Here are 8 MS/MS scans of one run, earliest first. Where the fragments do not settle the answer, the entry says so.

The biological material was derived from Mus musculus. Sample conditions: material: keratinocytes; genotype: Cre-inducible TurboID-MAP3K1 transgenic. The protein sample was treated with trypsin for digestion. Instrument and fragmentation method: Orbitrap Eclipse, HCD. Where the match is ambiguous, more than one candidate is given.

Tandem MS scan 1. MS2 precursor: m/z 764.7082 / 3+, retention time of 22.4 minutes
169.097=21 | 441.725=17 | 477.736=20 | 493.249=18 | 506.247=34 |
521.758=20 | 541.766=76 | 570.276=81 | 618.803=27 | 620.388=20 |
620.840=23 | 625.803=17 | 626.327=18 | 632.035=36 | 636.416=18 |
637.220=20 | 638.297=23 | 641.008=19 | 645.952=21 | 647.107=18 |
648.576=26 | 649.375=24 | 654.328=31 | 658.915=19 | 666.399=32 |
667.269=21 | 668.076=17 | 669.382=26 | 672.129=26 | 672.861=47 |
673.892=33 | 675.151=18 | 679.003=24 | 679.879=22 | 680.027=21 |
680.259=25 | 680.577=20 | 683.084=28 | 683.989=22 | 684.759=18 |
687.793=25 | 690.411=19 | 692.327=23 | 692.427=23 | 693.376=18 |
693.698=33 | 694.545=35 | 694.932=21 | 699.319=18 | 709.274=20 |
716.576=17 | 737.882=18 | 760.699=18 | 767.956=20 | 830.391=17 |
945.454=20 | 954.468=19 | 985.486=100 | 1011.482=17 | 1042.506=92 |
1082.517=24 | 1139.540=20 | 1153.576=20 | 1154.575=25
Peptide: TSTLRH(cam)EEQPAPAYEVHNR 20%; alternatively TSTLRHE(cam)EQPAPAYEVHNR 15%
These differ only in where the modification sits.
Marked peaks, assuming the first: 441.725 [b7^2+] | 493.249 [y8^2+] | 506.247 [b8^2+] | 570.276 [b9^2+] | 618.803 [b10^2+] | 654.328 [y5] | 945.454 [y15^2+] | 985.486 [y8] | 1011.482 [b8] | 1139.540 [b9] | 1153.576 [y10] | 1154.575 [y10 iso1]

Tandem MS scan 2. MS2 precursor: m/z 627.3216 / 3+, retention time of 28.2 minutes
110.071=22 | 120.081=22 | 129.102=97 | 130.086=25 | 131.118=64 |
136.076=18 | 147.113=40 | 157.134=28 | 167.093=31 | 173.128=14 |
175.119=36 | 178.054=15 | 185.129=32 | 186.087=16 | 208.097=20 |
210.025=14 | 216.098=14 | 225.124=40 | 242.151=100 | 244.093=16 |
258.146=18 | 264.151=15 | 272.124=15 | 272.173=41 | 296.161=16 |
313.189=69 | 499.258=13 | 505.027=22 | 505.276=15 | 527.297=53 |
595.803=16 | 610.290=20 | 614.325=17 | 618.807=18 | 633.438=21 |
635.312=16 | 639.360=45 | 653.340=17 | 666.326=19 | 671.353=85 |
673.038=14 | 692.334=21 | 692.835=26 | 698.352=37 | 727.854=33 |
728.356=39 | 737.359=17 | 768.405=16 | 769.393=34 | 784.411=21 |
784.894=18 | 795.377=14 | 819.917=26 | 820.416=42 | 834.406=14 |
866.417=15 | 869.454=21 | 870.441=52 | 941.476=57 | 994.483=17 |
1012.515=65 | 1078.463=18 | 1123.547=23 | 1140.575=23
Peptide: LQALANEQAATAH(cam)EVEK 40%; alternatively LQALANEQAATAHE(cam)VEK 30%
These differ only in where the modification sits.
Marked peaks, assuming the first: 110.071 [immonium H] | 129.102 [y1-H2O] | 130.086 [y1-NH3] | 147.113 [y1] | 225.124 [b2-NH3] | 242.151 [b2] | 258.146 [y2-H2O] | 296.161 [b3-NH3] | 313.189 [b3] | 635.312 [y11^2+] | 692.334 [y12^2+] | 692.835 [y12^2+ iso1] | 698.352 [y5] | 727.854 [y13^2+] | 728.356 [y13^2+ iso1] | 769.393 [y6] | 819.917 [y15^2+] | 820.416 [y15^2+ iso1] | 870.441 [y7] | 941.476 [y8] | 1012.515 [y9] | 1123.547 [y10-NH3] | 1140.575 [y10]

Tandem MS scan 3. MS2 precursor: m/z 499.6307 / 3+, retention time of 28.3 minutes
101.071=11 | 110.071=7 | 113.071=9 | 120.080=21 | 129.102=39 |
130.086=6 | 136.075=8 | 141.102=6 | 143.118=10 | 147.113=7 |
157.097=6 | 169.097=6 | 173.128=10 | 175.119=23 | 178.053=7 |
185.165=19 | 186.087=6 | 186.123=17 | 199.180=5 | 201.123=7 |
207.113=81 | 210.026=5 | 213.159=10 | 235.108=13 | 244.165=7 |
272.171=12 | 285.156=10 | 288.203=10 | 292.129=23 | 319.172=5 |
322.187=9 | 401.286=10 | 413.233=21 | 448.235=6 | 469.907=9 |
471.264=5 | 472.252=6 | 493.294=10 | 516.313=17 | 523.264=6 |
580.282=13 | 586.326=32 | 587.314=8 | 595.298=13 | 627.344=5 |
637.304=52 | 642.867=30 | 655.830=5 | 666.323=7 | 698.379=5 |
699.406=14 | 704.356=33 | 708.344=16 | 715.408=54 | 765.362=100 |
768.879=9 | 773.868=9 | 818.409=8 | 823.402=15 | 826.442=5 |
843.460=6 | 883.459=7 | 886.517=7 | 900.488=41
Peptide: VLLGETGKE(cam)KLPR 25%; alternatively VLLGETGKEK(cam)LPR 10%
These differ only in where the modification sits.
Marked peaks, assuming the first: 175.119 [y1] | 185.165 [a2] | 213.159 [b2] | 272.171 [y2] | 493.294 [y8^2+] | 586.326 [y10^2+] | 642.867 [y11^2+]

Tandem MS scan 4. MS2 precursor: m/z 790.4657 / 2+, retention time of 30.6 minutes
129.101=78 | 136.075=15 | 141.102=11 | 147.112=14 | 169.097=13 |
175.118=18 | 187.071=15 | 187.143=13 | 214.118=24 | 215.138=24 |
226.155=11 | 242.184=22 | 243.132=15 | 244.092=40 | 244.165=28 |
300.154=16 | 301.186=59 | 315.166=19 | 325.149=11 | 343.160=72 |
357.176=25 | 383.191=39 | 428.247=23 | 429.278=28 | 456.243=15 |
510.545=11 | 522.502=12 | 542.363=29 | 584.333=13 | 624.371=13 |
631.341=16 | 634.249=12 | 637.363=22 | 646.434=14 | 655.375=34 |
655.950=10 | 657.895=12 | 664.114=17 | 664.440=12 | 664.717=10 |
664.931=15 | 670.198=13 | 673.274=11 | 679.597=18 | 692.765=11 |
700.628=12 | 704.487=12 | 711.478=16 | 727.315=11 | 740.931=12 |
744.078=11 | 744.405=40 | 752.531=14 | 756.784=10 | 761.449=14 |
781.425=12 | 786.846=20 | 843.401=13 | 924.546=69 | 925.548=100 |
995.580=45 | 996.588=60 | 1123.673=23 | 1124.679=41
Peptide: VGGEIKAPAVDIKGPK as its M+1 isotope 99%
Marked peaks: 129.101 [a2] | 147.112 [y1] | 214.118 [b3] | 226.155 [y2-H2O] | 244.092 [int. GGE] | 244.165 [y2] | 300.154 [int. GEI] | 301.186 [y3] | 315.166 [a4] | 325.149 [b4-H2O] | 343.160 [b4] | 357.176 [int. GGEI] | 383.191 [int. PAVD] | 428.247 [a5] | 429.278 [y4] | 456.243 [b5] | 542.363 [y5] | 584.333 [b6] | 624.371 [int. PAVDIK] | 637.363 [b7-H2O] | 655.375 [b7] | 924.546 [y9] | 925.548 [y9 iso1] | 995.580 [y10] | 996.588 [y10 iso1] | 1123.673 [y11] | 1124.679 [y11 iso1]

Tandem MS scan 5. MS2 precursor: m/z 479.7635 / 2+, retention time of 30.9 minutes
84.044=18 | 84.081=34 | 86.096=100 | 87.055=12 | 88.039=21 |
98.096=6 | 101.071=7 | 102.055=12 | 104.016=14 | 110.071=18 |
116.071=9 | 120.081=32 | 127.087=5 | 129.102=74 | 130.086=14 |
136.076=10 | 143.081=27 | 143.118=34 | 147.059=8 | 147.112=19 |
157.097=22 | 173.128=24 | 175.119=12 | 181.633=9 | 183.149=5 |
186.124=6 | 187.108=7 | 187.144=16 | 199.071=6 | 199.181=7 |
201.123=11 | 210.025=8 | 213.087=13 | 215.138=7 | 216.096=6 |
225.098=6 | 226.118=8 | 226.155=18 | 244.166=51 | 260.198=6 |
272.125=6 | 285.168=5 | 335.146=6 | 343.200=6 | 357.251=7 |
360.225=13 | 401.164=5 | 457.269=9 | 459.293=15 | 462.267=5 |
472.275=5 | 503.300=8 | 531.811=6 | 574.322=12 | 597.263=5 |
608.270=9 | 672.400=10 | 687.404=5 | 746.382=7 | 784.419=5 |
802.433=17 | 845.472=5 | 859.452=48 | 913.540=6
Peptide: VGS(fo)LDVNVK 90%
Marked peaks: 84.081 [immonium K-NH3] | 86.096 [immonium L/I] | 87.055 [immonium N] | 88.039 [immonium D] | 129.102 [a2] | 130.086 [y1-NH3] | 147.112 [y1] | 157.097 [b2] | 272.125 [b3] | 343.200 [y3-NH3] | 360.225 [y3] | 459.293 [y4] | 574.322 [y5] | 687.404 [y6] | 784.419 [y7-H2O] | 802.433 [y7] | 859.452 [y8]

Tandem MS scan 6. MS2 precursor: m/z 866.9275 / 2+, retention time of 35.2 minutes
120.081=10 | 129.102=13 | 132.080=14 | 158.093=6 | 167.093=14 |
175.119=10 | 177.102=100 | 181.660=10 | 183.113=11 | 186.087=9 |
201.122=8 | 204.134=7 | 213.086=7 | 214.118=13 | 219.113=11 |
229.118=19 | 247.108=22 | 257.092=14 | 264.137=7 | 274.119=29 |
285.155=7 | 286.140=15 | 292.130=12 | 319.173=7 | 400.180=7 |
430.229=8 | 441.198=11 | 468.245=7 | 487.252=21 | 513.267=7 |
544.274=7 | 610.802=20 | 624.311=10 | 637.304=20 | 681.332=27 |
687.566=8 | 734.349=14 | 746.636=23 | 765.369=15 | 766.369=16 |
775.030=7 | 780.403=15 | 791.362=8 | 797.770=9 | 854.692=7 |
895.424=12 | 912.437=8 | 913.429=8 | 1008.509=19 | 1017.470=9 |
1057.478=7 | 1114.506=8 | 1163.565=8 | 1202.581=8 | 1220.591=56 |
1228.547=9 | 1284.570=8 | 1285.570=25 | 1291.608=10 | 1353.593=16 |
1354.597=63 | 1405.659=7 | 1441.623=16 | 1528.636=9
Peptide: LDVNAPDIDVH(cam)GPEGK 45%; alternatively LDVNAPDIDVHGPE(cam)GK 25%
These differ only in where the modification sits.
Marked peaks, assuming the first: 129.102 [y1-H2O] | 201.122 [a2] | 204.134 [y2] | 229.118 [b2] | 285.155 [int. VNA] | 400.180 [int. DVNA] | 430.229 [y4] | 441.198 [int. PDID] | 487.252 [y5] | 513.267 [b5] | 610.802 [y11^2+] | 637.304 [y12-H2O^2+] | 681.332 [y6] | 734.349 [int. PDIDVH(cam)] | 765.369 [b14^2+] | 780.403 [y7] | 895.424 [y8] | 1008.509 [y9] | 1202.581 [y11-H2O] | 1220.591 [y11] | 1405.659 [y13]

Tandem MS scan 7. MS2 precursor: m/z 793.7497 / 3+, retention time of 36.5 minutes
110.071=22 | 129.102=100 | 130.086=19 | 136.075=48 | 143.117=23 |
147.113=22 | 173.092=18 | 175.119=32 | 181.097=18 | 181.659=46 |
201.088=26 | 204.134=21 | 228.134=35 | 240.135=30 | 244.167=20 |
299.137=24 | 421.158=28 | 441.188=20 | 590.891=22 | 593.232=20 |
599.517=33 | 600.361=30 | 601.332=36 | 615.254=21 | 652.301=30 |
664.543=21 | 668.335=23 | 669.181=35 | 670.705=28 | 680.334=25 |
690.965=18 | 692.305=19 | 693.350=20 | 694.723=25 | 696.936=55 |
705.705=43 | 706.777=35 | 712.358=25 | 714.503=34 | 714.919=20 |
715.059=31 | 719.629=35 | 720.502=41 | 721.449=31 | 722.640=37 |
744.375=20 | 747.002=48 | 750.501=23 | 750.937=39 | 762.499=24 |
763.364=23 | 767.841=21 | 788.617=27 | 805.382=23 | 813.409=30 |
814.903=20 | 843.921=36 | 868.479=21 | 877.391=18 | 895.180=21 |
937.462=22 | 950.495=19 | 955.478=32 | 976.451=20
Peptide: AEVQKLQALANEQAATAHEVEK as its M+1 isotope 75%
Marked peaks: 110.071 [immonium H] | 129.102 [y1-H2O] | 130.086 [y1-NH3] | 147.113 [y1] | 173.092 [a2] | 201.088 [b2] | 712.358 [y6] | 813.409 [y7] | 868.479 [b8] | 937.462 [y9-H2O] | 955.478 [y9]

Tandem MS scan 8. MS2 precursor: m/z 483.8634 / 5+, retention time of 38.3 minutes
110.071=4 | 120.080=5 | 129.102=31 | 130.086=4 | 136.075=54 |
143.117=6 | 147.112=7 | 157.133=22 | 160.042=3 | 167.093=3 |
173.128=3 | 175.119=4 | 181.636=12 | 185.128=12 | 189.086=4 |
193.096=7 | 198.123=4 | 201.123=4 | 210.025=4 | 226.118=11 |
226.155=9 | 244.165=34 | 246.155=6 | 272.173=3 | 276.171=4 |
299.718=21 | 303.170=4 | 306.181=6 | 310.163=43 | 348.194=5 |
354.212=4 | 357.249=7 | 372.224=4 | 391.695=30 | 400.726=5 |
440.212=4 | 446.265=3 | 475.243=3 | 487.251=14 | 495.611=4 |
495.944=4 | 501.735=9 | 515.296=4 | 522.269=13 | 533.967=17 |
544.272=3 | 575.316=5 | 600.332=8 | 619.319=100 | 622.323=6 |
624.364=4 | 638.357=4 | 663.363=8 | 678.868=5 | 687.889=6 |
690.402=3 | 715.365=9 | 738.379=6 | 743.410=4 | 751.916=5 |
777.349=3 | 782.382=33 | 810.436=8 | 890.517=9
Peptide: GSKVDIDTPQVDVH(cam)GPDLKIPK 30%; alternatively GSKVDIDTPQVDVHGPD(cam)LKIPK 20%; alternatively GSKVDIDTPQVD(cam)VHGPDLKIPK 15%
These differ only in where the modification sits.
Marked peaks, assuming the first: 110.071 [immonium H] | 129.102 [y1-H2O] | 130.086 [y1-NH3] | 147.112 [y1] | 226.155 [y2-H2O] | 244.165 [y2] | 299.718 [y5^2+] | 354.212 [b4-H2O] | 357.249 [y3] | 372.224 [b4] | 440.212 [int. PQVD] | 487.251 [b5] | 533.967 [y14^3+] | 600.332 [b6] | 638.357 [y11^2+] | 687.889 [y12^2+] | 715.365 [b7] | 743.410 [y13-NH3^2+] | 751.916 [y13^2+]